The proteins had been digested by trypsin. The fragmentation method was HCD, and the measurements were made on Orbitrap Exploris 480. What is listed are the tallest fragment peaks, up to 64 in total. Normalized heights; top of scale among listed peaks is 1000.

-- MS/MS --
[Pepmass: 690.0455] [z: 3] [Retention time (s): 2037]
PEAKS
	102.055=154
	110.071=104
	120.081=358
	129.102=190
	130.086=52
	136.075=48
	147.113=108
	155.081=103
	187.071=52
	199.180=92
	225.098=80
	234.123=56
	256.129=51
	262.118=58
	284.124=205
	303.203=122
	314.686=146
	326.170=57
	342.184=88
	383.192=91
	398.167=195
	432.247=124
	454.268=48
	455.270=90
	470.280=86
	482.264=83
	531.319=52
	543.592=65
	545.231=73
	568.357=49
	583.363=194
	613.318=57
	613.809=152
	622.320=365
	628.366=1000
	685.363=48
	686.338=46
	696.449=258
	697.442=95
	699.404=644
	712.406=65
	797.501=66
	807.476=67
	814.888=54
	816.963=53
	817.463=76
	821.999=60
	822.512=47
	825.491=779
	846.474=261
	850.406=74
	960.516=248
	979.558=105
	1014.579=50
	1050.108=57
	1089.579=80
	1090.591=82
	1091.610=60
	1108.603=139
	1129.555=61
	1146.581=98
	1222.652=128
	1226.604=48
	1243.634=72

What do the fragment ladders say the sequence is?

The neutral mass calculated from the precursor m/z 690.0455 and charge 3+ is 2067.115 Da.

y series, reading in from the C-terminus, initial value water plus a proton (19.018):
y1 147.113: +128.095 = K
y? 303.203: +156.090 = a gap consistent with R, or G + V
y? 432.247: +129.044 = E
y? 531.319: +99.072 = V
y? 628.366: +97.047 = P
y? 699.404: +71.038 = A
y? 846.474: +147.070 = F
y? 960.516: +114.042 = N
y? 1146.581: +186.065 = a gap consistent with W, or A + D, or E + G
y? 1243.634: +97.053 = P
From the final y ion to the whole peptide (MH+): 824.49 = residues left unassigned

The b-ion series, read from the N-terminus, with a start of 1.007 (one proton):
b? 470.280: +469.273 = residues left unassigned
b? 583.363: +113.083 = L/I
b? 696.449: +113.086 = L/I
b? 825.491: +129.042 = E
b? 979.558: +154.067 = a gap consistent with G + P
b? 1108.603: +129.045 = E
b? 1222.652: +114.049 = N

Between the cleavages of b 979.558 and y 1146.581, by the precursor mass: 57.01 = G

From these steps alone: {469.273}LLEPGENFAPVE{156.090}K. Mass does not tell L from I, so L stands for either.

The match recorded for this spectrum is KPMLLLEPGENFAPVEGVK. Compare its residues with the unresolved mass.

KPML weighs 469.272, for the gap of 469.273.
GV weighs 156.090, for the gap of 156.090.
Total: 2067.107 Da calculated, 2067.115 Da from the precursor.

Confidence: 0.99
What each peak is: 628.366 y6 | 825.491 b7 | 699.404 y7 | 622.320 y12++ | 120.081 immonium F | 846.474 y8 | 696.449 b6 | 960.516 y9 | 284.124 int EPG | 398.167 int PGEN | 583.363 b5 | 129.102 y1-H2O | 102.055 immonium E | 613.809 y12-NH3++ | 314.686 y6++ | 1108.603 b10 | 1222.652 b11 | 432.247 y4 | 303.203 y3 | 147.113 y1 | 979.558 b9 | 155.081 int PG | 1146.581 y11 | 383.192 int PVEG | 455.270 int PMLL | 342.184 int PML | 470.280 b4 | 482.264 int PVEGV | 1090.591 b10-H2O | 1243.634 y12 | 807.476 b7-H2O | 797.501 a7 | 1129.555 y11-NH3 | 262.118 int NF | 613.318 y12-H2O++ | 326.170 int PVE | 234.123 int NF-CO | 130.086 y1-NH3 | 187.071 int GE | 531.319 y5 | 568.357 int PMLLL | 1226.604 y12-NH3 | 685.363 b12++